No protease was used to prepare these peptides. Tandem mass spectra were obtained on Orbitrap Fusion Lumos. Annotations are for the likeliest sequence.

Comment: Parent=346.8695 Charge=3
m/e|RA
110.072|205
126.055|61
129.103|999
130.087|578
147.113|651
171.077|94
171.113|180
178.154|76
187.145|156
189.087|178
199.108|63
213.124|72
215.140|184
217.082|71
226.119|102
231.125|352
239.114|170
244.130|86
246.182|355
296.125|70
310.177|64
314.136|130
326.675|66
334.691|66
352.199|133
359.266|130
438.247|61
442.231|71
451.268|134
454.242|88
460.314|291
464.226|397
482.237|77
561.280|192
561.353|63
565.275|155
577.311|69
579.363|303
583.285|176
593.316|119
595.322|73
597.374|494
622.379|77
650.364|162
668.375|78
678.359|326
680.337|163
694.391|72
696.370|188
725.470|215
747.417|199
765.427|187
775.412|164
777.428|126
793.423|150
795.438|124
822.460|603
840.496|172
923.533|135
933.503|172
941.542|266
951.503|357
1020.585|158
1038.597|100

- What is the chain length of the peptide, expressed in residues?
  Length: 9 residues.

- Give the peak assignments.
  y_1 +K 147.113, y_2 +V 246.182, y_3 +L 359.266, y_4 +T 460.314, y_5 +H 597.374, y_6 +K 725.470, y_7 +D 840.496, y_8 +T 941.542, b_2 +PT 199.108, b_3 +D 314.136, b_4 +K 442.231, b_6 +HT 680.337, b_7 +L 793.423, y_1-H2O 129.103, y_1-NH3 130.087, y_5-H2O 579.363, y_8-H2O 923.533, b_3-H2O 296.125, b_5-H2O 561.280, b_7-H2O 775.412, a_2 171.113, a_7 765.427, precursor 1038.597, int. TL-CO 187.145, int. TL 215.140, int. HT 239.114, int. DK 244.130, int. HTL 352.199, int. HTLV 451.268, int. TDKH 482.237, imm H 110.072

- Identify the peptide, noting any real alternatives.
  PTDKHTLVK (prob. 0.99)
Likely co-fragmented peptide: SEAERRPPP (3+, m/z 346.85): y_2 213.124, b_2 217.082, y_3 310.177, y_5 622.379, y_7 822.460, y_8 951.503